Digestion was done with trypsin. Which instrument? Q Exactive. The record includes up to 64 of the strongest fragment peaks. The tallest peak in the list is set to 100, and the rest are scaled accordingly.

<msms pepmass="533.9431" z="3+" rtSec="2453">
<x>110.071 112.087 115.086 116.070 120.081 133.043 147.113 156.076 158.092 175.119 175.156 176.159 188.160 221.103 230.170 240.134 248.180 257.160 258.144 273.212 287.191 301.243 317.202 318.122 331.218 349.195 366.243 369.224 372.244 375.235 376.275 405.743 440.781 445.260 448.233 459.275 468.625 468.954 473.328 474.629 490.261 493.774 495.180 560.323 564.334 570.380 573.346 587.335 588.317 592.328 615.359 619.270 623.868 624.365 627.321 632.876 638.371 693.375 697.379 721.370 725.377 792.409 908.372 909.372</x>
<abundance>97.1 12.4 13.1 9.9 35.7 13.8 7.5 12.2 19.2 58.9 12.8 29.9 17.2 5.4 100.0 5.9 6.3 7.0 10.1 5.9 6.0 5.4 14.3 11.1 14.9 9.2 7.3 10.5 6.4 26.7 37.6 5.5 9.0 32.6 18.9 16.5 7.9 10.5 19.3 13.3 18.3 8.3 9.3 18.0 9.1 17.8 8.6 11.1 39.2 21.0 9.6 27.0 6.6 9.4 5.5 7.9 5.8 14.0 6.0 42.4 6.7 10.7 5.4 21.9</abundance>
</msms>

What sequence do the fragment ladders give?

Precursor at m/z 533.9431 and 3+, hence neutral mass 1598.807 Da.

From the C-terminus, the y series, with water plus one proton (19.018) as its origin:
y1 175.119: +156.101 = R
y3 375.235: +200.116 = maybe L/I + S, or T + V; order not shown
y4 490.261: +115.026 = a gap consistent with D
y5 627.321: +137.060 = H
Final y -> MH+: 972.49 = residues left unassigned

The b ions, taken from the N-terminus, build up from a proton (1.007):
b1 331.218: +330.211 = T with the terminal +229.16
b2 459.275: +128.057 = Q
b3 588.317: +129.042 = E
b4 725.377: +137.060 = H

Joining the ladders at b 725.377 and y 627.321: 248.12 = maybe F + T; order not shown

Together the steps give (tmt)-TQEH[248.12 Da]H[115.026 Da][200.116 Da]R, with each open stretch written as its mass.

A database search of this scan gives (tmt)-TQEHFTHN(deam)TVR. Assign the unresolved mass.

The gap of 248.12 is FT, calculated 248.116.
The gap of 115.026 is N(deam), calculated 115.027.
The gap of 200.116 is TV, calculated 200.116.
The whole peptide comes to 1598.800 Da, against 1598.807 measured.

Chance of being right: 0.99
Explained peaks: 110.071 (immonium H), 112.087 (immonium R-NH3), 120.081 (immonium F), 158.092 (y1-NH3), 175.119 (y1), 230.170 (cleaved tag), 257.160 (y2-NH3), 331.218 (b1), 375.235 (y3), 459.275 (b2), 490.261 (y4), 560.323 (a3), 588.317 (b3), 627.321 (y5), 697.379 (a4), 725.377 (b4)